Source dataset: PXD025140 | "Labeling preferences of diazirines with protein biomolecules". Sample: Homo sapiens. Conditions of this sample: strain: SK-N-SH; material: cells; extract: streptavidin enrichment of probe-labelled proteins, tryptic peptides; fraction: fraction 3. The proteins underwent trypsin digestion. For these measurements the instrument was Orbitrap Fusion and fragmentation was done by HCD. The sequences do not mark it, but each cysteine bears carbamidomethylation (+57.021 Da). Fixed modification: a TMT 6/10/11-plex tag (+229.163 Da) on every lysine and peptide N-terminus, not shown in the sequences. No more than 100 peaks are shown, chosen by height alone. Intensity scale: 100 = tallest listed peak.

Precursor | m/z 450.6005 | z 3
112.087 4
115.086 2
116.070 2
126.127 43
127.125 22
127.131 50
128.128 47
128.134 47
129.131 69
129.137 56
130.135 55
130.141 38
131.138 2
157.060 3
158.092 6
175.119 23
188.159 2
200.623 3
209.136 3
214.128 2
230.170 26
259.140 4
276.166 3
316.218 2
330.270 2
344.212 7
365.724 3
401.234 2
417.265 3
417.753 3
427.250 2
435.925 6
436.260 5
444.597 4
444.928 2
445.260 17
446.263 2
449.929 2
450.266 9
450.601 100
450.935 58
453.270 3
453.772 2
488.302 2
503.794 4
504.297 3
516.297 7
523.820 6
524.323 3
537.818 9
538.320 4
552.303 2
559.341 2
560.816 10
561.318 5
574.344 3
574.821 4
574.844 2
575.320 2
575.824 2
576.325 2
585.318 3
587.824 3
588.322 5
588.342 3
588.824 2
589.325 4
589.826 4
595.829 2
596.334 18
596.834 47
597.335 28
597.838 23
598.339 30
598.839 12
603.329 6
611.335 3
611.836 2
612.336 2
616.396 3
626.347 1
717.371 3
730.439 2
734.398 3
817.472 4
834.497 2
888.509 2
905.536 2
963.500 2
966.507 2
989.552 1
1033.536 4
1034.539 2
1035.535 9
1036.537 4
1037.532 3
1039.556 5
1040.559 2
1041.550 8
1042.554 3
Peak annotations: 175.119 y1, 276.166 y2, 834.497 y5, 417.753 y5(2+), 905.536 y6, 453.270 y6(2+), 503.794 y7(2+), 344.212 b1, 445.260 b2, 516.297 b3, 603.329 b4, 717.371 b5, 537.818 b6(2+), 588.342 b7(2+), 158.092 y1-NH3, 259.140 y2-NH3, 616.396 y3-NH3, 730.439 y4-NH3, 365.724 y4-NH3(2+), 817.472 y5-NH3, 888.509 y6-NH3, 989.552 y7-NH3, 427.250 b2-H2O, 585.318 b4-H2O, 316.218 a1, 417.265 a2, 488.302 a3, 444.597 p-H2O(3+), 450.601 p(3+), 559.341 internal SNK, 112.087 immonium R-NH3, 230.170 whole tag, 126.127 reporter, 127.125 reporter, 127.131 reporter, 128.128 reporter, 128.134 reporter, 129.131 reporter, 129.137 reporter, 130.135 reporter, 130.141 reporter, 131.138 reporter, 444.928 p-H2O(3+) iso1, 446.263 b2 iso1, 450.935 p(3+) iso1, 453.772 y6(2+) iso1, 504.297 y7(2+) iso1, 538.320 b6(2+) iso1
Peptide: NTASNKTR
Certainty: 0.99
Molecular formula: C50[13C]8H102N16[15N]2O18
Theoretical neutral mass: 1348.7829 Da
Share of listed intensity explained: 71%
Bonds covered: 7 of 7
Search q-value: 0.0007
Precursor neutral mass: 1348.780 Da